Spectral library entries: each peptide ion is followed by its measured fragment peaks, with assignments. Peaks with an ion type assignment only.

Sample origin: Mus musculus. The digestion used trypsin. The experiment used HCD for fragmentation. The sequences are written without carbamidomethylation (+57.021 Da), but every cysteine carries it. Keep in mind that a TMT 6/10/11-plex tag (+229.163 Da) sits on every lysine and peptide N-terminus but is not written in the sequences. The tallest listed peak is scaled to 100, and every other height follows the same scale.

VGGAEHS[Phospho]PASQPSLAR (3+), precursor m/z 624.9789
995.530, 11 "y10-H3PO4"
926.506, 34 "y9"
908.497, 2 "y9-H2O"
849.438, 5 "b7-H3PO4"
829.452, 14 "y8"
780.423, 3 "b6"
758.418, 27 "y7"
752.428, 2 "a6"
723.859, 2 "y15-H3PO4 2+"
671.384, 7 "y6"
643.363, 57 "b5"
616.820, 6 "b11-H3PO4 2+"
615.367, 21 "a5"
592.320, 26 "precursor-H3PO4 3+"
566.797, 12 "y11-H3PO4 2+"
552.786, 8 "b10-H3PO4 2+"
543.327, 38 "y5"
526.300, 7 "y5-NH3"
514.320, 26 "b4"
509.274, 4 "b9-H3PO4 2+"
486.325, 14 "a4"
473.753, 18 "b8-H3PO4 2+"
446.273, 2 "y4"
443.283, 14 "b3"
425.226, 26 "b7-H3PO4 2+"
390.715, 13 "b6 2+"
329.239, 7 "b1"
301.245, 6 "a1"
246.157, 2 "y2"
230.171, 17 "intact tag"
229.130, 5 "y2-NH3"
216.099, 3 "int. SQ"
185.092, 2 "int. PS"
175.120, 24 "y1"
169.098, 3 "int. PA"
167.082, 7 "int. PS-H2O"
158.093, 5 "y1-NH3"
157.097, 2 "int. PS-CO"
141.103, 3 "int. PA-CO"
112.088, 6 "imm R-NH3"
110.072, 100 "imm H"
102.056, 8 "imm E"
101.072, 2 "imm Q"
Conf.: 99%

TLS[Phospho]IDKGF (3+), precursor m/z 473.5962
741.435, 19 "b5-H3PO4"
695.391, 7 "y4"
580.369, 18 "y3"
549.851, 8 "b6-H3PO4 2+"
513.324, 17 "b3-H3PO4"
444.304, 29 "b2"
331.219, 27 "b1"
303.223, 6 "a1"
230.171, 100 "intact tag"
223.108, 10 "y2"
166.087, 45 "y1"
120.081, 73 "imm F"
Conf.: 99%

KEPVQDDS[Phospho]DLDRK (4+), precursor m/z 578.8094
750.392, 13 "y11-H3PO4 2+ isotope"
749.886, 9 "y11-H3PO4 2+"
727.883, 12 "b9-H3PO4 2+"
716.471, 4 "b2"
635.856, 4 "b7 2+"
630.378, 10 "y3-NH3"
530.788, 16 "y7-H3PO4 2+ isotope"
530.287, 14 "y7-H3PO4 2+"
520.831, 9 "b5 2+"
515.352, 8 "y2-NH3"
472.771, 3 "y6-H3PO4 2+"
456.800, 13 "b4 2+"
407.266, 11 "b3 2+"
380.748, 51 "y4 2+"
376.277, 33 "y1"
358.740, 24 "b2 2+"
294.218, 7 "b1 2+"
266.693, 28 "y2 2+"
230.171, 100 "intact tag"
112.087, 3 "imm R-NH3"
102.056, 7 "imm E"
101.072, 8 "imm Q"
Conf.: 99%

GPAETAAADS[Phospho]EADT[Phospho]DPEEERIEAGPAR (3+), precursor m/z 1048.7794
1397.634, 8 "b13-H3PO4"
1353.680, 3 "y12"
1336.643, 8 "y12-NH3"
1013.508, 3 "b9"
898.480, 8 "b8"
827.448, 8 "b7"
756.407, 9 "b6"
713.395, 4 "y7"
685.371, 8 "b5"
677.343, 100 "y12 2+"
668.836, 12 "y12-NH3 2+"
600.312, 3 "y6"
584.326, 4 "b4"
564.296, 3 "y10 2+"
499.774, 4 "y9 2+"
471.269, 11 "y5"
455.282, 4 "b3"
435.252, 9 "y8 2+"
400.230, 3 "y4"
343.210, 3 "y3"
326.184, 3 "y3-NH3"
287.192, 10 "b1"
259.198, 3 "a1"
230.171, 30 "intact tag"
175.119, 17 "y1"
112.088, 2 "imm R-NH3"
Conf.: 99%

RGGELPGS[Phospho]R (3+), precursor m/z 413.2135
754.384, 5 "y8-H3PO4"
742.442, 5 "b5"
725.416, 2 "b5-NH3"
714.448, 4 "a5"
629.360, 14 "b4"
612.331, 38 "b4-NH3"
601.365, 5 "a4"
511.301, 7 "y5-H3PO4"
483.291, 16 "b3-NH3"
448.762, 6 "b7 2+"
426.267, 6 "b2-NH3"
420.251, 4 "b6 2+"
398.216, 53 "y4-H3PO4"
380.555, 100 "precursor-H3PO4 3+"
371.725, 14 "b5 2+"
315.183, 62 "b4 2+"
301.163, 12 "y3-H3PO4"
250.661, 5 "b3 2+"
244.141, 2 "y2-H3PO4"
199.612, 26 "y4-H3PO4 2+"
193.640, 5 "b1 2+"
175.119, 7 "y1"
158.093, 6 "y1-NH3"
155.082, 4 "int. PG"
112.088, 12 "imm R-NH3"
102.056, 13 "imm E"
Conf.: 99%

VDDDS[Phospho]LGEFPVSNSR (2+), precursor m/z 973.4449
1404.645, 10 "y13-H3PO4"
1289.608, 22 "y12-H3PO4"
1174.587, 10 "y11-H3PO4"
1042.494, 20 "b8-H3PO4"
924.455, 100 "precursor-H3PO4 2+"
806.416, 23 "y7"
743.345, 17 "b5-H3PO4"
674.320, 35 "b4"
659.350, 32 "y6"
642.322, 7 "y6-NH3"
559.294, 27 "b3"
463.230, 6 "y4"
444.265, 15 "b2"
329.239, 18 "b1"
301.245, 17 "a1"
262.152, 5 "y2"
245.126, 8 "y2-NH3"
230.171, 75 "intact tag"
197.129, 10 "int. PV"
175.120, 23 "y1"
169.135, 6 "int. PV-CO"
158.093, 8 "y1-NH3"
120.082, 24 "imm F"
112.087, 5 "imm R-NH3"
Conf.: 99%